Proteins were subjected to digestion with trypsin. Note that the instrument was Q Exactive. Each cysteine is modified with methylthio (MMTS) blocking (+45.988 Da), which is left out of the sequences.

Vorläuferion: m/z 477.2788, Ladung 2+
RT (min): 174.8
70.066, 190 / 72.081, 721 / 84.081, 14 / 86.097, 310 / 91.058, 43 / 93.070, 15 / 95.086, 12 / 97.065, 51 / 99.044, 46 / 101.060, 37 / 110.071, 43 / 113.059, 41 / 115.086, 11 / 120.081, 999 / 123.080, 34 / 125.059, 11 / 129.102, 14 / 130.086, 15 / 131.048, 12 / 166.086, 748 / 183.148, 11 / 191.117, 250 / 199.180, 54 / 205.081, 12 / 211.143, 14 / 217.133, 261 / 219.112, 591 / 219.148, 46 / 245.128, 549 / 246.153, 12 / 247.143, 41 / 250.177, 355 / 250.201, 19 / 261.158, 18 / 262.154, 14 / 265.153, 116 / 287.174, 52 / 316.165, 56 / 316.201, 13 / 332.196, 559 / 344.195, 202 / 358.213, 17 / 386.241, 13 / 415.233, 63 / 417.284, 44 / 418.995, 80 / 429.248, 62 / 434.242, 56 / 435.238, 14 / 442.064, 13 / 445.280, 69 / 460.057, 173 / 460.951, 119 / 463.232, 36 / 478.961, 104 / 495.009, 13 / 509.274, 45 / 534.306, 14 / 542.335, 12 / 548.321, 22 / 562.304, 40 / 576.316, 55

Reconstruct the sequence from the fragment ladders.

From precursor m/z 477.2788 and charge 2+, the neutral mass comes to 952.543 Da.

Start at 19.018 (water plus a proton) and follow the y series from the C-terminus:
y1 166.086: +147.068 = F
y2 265.153: +99.067 = V
y4 509.274: +244.121 = a gap that may be F + P, or L/I + M (this step gives no order)
Whole peptide (MH+) minus the last y ion: 444.28 = residues left unassigned

b ladder (N-terminus first), start = proton (1.007):
b2 219.112: +218.105 = a gap that may be A + F (this step gives no order)
b3 332.196: +113.084 = L/I
b4 445.280: +113.084 = L/I
b5 542.335: +97.055 = P
Final b -> MH+ less water: 393.20 = residues left unassigned

Given the precursor mass, the b ion at 542.335 and the y ion at 265.153 break bonds that are 147.07 apart: F

Together the steps give [218.105]LLPFVF, with each open stretch written as its mass. Read L as L or I.

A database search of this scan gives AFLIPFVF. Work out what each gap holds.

- AF: calculated 218.106, observed 218.105
The peptide's calculated mass is 952.542 Da.

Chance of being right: 99%
Peak identities: P immonium (70.066), V immonium (72.081), L/I immonium (86.097), F immonium (120.081), y1 (166.086), internal-IP-CO (183.148), a2 (191.117), internal-IP (211.143), internal-PF-CO (217.133), b2 (219.112), internal-PF (245.128), y2-H2O (247.143), internal-FL (261.158), y2 (265.153), b3 (332.196), internal-PFV (344.195), internal-IPF (358.213), a4 (417.284), b4 (445.280), y4 (509.274), b5 (542.335)